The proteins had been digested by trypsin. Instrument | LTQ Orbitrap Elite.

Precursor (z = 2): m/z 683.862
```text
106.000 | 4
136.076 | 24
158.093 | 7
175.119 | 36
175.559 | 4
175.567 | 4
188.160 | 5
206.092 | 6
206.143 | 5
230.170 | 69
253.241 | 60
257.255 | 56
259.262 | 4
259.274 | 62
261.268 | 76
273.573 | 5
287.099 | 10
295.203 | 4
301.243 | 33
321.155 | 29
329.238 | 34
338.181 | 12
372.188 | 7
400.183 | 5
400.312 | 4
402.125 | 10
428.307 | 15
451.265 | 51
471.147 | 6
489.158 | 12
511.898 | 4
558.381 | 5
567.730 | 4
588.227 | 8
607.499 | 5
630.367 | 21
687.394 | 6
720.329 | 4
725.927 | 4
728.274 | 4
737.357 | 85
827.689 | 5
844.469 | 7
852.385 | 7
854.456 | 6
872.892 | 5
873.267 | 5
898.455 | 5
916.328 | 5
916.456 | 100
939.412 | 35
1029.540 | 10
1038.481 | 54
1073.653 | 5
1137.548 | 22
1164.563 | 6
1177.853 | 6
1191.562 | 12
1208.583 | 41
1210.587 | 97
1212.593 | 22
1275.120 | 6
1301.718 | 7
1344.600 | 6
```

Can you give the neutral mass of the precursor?
1365.709 Da [(m/z − 1.00728) × 2].

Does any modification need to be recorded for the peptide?
The answer is yes: a TMT 6/10/11-plex tag on the N-terminus and deamidation on N4.

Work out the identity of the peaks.
916.46,b8+
737.36,y7+
230.17,cleaved tag
1038.48,y10+
451.27,y3+
175.12,y1+
939.41,y9+
329.24,b1+
301.24,a1+
321.16,y2-NH3+
136.08,immonium Y
630.37,b4+
428.31,b2+
338.18,y2+
1029.54,b9+
287.10,int(N[Deamidated]GGG)
852.39,y8+
158.09,y1-NH3+
720.33,y7-NH3+
400.31,a2+

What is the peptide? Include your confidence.
1) [TMT6plex]-VVSN[Deamidated]GGGDIYR | 0.99